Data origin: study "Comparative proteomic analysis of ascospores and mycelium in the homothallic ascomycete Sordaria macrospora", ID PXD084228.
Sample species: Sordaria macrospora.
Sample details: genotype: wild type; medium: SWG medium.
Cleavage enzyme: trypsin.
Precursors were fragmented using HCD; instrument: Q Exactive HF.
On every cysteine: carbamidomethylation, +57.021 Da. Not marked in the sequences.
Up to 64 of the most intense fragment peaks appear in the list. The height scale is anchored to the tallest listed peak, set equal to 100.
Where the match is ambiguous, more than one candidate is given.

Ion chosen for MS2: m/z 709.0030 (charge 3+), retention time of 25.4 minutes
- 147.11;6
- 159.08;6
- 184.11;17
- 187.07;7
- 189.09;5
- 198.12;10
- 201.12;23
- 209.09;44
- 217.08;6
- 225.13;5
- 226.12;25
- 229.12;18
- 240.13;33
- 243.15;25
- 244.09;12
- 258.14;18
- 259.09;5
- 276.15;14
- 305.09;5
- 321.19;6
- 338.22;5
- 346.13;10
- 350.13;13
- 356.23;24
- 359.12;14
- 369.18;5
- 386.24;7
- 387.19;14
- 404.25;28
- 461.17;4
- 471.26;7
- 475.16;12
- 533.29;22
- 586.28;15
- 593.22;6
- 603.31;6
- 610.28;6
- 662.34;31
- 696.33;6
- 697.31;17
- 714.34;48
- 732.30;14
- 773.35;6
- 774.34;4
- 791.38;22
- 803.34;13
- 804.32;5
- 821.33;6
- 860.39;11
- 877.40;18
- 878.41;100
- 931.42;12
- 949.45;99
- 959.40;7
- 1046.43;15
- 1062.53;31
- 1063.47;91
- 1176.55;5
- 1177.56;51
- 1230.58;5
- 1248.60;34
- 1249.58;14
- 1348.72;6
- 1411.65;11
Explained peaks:
- y(1) +K, 147.11
- y(2) +E, 276.15
- y(3) +K, 404.25
- y(4) +E, 533.29
- y(5) +E, 662.34
- y(6) +E, 791.38
- y(7) +S, 878.41
- y(8) +A, 949.45
- y(9) +L, 1062.53
- y(10) +D, 1177.56
- y(11) +A, 1248.60
- y(12) +Y, 1411.65
- b(2) +NK, 243.15
- b(3) +L, 356.23
- b(4) +D, 471.26
- b(5) +D, 586.28
- b(6) +Q, 714.34
- b(7) +Y, 877.40
- b(9) +AD, 1063.47
- b(10) +L, 1176.55
- y(2)-H2O, 258.14
- y(3)-H2O, 386.24
- y(6)-H2O²⁺, 387.19
- b(2)-H2O, 225.13
- b(2)-NH3, 226.12
- b(3)-H2O, 338.22
- b(6)-H2O, 696.33
- b(6)-NH3, 697.31
- b(7)-NH3, 860.39
- b(8)-NH3, 931.42
- b(9)-NH3, 1046.43
- internal AS, 159.08
- internal AD, 187.07
- internal SE-CO, 189.09
- internal LD-CO, 201.12
- internal SE, 217.08
- internal LD, 229.12
- internal DQ, 244.09
- internal EE, 259.09
- internal SEE, 346.13
- internal YAD, 350.13
- internal DDQ, 359.12
- internal SEEE, 475.16
ID: NKLDDQYADLASEEEKEK (confidence 99%)
Modified residues: none
Monoisotopic mass: 2123.9859 Da
Mass error: +0.6 ppm
Bond coverage: 16 of 17
Protein match: Heat shock protein Hsp88 (SMACR_01721, A0A8S8ZYJ1)
Protein's organism: Sordaria macrospora
Measured neutral mass: 2123.987 Da
Stretches of unproven order: N1-K2